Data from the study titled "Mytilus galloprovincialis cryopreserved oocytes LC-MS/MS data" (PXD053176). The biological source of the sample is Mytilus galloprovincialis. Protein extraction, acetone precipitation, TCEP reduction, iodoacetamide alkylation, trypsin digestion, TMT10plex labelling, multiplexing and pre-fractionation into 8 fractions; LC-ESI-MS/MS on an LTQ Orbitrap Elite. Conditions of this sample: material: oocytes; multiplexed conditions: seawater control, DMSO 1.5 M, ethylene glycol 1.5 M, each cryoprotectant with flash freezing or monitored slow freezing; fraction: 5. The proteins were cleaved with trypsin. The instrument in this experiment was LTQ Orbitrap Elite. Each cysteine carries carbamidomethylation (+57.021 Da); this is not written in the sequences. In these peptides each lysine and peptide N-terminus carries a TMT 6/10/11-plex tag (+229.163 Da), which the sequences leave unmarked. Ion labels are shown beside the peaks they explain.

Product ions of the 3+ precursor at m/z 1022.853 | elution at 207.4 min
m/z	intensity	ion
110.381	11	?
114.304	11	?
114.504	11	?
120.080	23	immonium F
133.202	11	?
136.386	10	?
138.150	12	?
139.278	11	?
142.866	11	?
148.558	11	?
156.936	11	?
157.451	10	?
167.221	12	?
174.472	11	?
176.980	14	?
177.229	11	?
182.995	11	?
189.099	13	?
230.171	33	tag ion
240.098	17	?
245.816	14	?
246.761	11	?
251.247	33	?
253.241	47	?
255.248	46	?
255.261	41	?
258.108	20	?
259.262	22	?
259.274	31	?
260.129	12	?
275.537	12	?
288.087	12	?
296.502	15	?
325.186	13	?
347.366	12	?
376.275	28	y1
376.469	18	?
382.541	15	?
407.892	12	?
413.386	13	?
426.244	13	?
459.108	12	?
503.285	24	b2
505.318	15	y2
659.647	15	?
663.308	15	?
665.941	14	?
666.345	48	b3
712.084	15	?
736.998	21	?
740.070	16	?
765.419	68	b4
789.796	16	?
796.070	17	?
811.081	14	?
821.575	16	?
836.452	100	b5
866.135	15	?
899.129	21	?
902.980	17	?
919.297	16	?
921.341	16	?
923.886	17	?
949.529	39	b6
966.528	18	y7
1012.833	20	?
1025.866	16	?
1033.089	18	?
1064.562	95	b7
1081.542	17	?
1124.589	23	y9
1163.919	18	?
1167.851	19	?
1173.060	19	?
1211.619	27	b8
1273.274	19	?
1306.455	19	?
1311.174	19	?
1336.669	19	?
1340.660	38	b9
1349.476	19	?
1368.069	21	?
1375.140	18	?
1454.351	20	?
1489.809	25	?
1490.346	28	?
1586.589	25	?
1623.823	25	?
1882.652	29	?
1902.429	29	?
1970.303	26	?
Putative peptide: LCYVALDFEQEMLTASSSSSLEK
Confidence: 0.99
Modifications: only the fixed ones
Elemental formula: C128[13C]8H218N28[15N]2O45S2
Intensity explained: 30%
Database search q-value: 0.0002
Protein: Actin beta/gamma 1 (MGAL_10B040641, A0A8B6D6Y2)
Species: Mytilus galloprovincialis
Neutral mass: 3065.537 Da
Order not fixed by the main ion series: L1-C2, Q10-T14, A15-S16, S17-L21